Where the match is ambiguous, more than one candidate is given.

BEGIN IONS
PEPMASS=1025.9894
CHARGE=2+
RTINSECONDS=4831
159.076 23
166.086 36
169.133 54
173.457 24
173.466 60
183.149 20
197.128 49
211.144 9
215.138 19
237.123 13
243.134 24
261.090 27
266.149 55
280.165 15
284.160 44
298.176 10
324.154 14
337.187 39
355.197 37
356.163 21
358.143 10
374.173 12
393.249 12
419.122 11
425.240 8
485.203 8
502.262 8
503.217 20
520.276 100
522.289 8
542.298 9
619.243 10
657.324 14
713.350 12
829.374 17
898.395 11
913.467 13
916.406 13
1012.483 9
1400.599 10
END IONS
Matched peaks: y_1 +F 166.086; y_2 +A 237.123; y_3 +S 324.154; y_5 +PV 520.276; b_2 +EL 243.134; b_3 +M 374.173; b_4 +E 503.217; b_6 +PI 713.350; b_8 +SI 913.467; y_5-H2O 502.262; b_3-H2O 356.163; b_4-H2O 485.203; b_13-H2O 1400.599; a_2 215.138; internal PVS-H2O 266.149; internal PIS-H2O 280.165; internal PVS 284.160; internal PIS 298.176; internal PVSA 355.197; internal MEP 358.143; internal MDGD 419.122; internal PISIM 542.298; internal PISIMD 657.324
Best hit: ELMEPISIMDGDSLPVSAF
Probability: 99%
Next best: -
Cleavages seen: 9 of 18
Precursor neutral mass: 2049.964 Da
Cleavage: one end was not made by the enzyme

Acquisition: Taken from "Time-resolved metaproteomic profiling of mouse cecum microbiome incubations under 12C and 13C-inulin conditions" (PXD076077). The digesting enzyme was trypsin. Setup: Orbitrap Fusion, HCD.